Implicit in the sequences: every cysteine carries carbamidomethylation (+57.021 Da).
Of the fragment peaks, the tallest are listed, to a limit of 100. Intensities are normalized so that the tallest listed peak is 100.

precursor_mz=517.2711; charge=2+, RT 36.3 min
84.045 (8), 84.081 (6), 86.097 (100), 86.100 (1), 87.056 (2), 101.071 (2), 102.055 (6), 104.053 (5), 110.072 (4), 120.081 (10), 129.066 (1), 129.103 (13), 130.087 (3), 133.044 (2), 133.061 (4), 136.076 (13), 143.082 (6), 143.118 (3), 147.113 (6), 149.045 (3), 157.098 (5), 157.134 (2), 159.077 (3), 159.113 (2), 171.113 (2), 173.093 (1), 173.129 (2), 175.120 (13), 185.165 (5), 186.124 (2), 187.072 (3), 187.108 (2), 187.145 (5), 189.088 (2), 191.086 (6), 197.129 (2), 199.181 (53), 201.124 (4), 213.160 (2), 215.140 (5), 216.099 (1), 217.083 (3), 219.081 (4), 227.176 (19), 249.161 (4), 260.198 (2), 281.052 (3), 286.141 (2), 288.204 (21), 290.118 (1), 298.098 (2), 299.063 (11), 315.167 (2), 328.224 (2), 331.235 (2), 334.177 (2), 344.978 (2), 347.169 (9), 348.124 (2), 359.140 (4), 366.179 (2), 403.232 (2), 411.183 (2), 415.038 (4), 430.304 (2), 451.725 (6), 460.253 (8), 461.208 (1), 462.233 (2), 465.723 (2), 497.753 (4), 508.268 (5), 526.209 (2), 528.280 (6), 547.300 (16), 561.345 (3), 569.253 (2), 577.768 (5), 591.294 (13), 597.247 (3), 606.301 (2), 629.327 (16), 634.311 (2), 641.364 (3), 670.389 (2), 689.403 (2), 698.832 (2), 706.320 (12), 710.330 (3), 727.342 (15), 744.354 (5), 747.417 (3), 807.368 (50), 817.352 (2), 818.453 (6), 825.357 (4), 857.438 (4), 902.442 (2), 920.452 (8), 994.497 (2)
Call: ILTDMIGDR, probability 0.99
Elemental formula: C43H76N12O15S
Calculated mass: 1032.5274 Da
Neutral mass: 1032.528 Da
Peak annotations: 86.10 [imm L/I], 104.05 [imm M], 143.12 [internal-IG-CO], 171.11 [internal-IG], 175.12 [y1], 187.15 [internal-LT-CO], 189.09 [internal-TD-CO], 197.13 [internal-LT-H2O], 199.18 [a2], 215.14 [internal-LT], 217.08 [internal-TD], 227.18 [b2], 286.14 [internal-IGD], 328.22 [b3], 347.17 [y3], 348.12 [internal-TDM], 451.73 [y8-H2O²⁺], 460.25 [y4], 461.21 [internal-LTDM], 508.27 [precursor-H2O²⁺], 591.29 [y5], 706.32 [y6], 807.37 [y7], 902.44 [y8-H2O], 920.45 [y8]

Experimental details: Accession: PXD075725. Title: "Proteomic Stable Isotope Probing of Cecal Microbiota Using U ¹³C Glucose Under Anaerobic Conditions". Sample details: organism: mouse cecal microbiota; treatment: 100% U-13C glucose labelling; medium: deoxygenated M9 medium with 0.3 g/L sodium thioglycolate; setting: anaerobic incubation. The peptides come from proteins digested with trypsin. The instrument in this experiment was Orbitrap Fusion Lumos; ions were fragmented by HCD.